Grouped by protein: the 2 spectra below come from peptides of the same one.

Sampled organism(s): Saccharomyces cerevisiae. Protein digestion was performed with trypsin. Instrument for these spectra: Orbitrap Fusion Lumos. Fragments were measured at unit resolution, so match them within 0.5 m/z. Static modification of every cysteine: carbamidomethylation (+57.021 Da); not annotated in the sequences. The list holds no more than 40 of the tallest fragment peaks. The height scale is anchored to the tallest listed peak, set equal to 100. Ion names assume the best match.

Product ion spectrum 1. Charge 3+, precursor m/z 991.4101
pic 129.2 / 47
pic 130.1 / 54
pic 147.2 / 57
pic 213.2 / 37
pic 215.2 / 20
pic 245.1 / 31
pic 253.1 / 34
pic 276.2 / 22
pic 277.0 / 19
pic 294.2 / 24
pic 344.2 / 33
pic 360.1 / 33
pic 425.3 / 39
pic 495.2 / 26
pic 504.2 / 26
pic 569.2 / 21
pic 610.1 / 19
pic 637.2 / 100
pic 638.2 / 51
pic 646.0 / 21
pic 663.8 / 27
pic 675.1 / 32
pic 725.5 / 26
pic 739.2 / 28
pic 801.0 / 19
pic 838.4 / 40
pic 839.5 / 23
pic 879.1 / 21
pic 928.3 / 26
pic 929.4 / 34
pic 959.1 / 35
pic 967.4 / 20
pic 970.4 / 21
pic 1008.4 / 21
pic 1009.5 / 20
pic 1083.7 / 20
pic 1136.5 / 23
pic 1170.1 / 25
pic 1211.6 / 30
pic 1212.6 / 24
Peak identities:
147.2,y(1) +K
294.2,y(2) +F
425.3,y(3) +M
213.2,y(3)^2+
637.2,y(5) +PD
1008.4,y(8) +EEI
1136.5,y(9) +K
495.2,b(4)
610.1,b(5) +D
739.2,b(6) +E
838.4,b(7) +V
967.4,b(8) +E
129.2,y(1)-H2O
130.1,y(1)-NH3
276.2,y(2)-H2O
725.5,y(12)-H3PO4^2+
215.2,a(2)
959.1,parent-H3PO4^3+
638.2,y(5) M+1
839.5,b(7) M+1
ID: IEDHDEVEDEVDES(+79.97)DKEEIPDMFK, confident

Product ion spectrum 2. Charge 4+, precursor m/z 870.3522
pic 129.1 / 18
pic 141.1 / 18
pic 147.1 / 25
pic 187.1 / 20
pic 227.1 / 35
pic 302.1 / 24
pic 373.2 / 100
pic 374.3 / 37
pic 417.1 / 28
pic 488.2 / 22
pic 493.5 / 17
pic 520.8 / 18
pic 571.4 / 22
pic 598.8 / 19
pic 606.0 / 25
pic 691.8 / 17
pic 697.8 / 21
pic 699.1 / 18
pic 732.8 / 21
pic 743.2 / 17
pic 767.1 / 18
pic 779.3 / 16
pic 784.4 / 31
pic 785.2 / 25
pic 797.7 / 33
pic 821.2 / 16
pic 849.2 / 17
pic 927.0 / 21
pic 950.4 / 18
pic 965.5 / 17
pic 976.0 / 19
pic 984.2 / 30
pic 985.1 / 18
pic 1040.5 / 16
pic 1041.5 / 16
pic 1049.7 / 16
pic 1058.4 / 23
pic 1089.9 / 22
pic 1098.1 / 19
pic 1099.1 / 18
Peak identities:
147.1,y(1) +K
373.2,y(3) +PE
488.2,y(4) +D
1058.4,y(9)
784.4,y(14)^2+
927.0,y(17)^2+ +GLD
984.2,y(18)^2+ +N
1098.1,y(20)^2+ +VE
187.1,b(2) +AD
302.1,b(3) +D
417.1,b(4) +D
129.1,y(1)-H2O
1040.5,y(9)-H2O
1041.5,y(9)-NH3
779.3,b(7)-H2O
976.0,b(18)-H3PO4^2+
ID: ADDDVS(+79.97)NNDEEVENGLDHGNSNDRNNADPEK, confident

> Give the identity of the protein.
E3 ubiquitin-protein ligase TOM1 (TOM1, Q03280).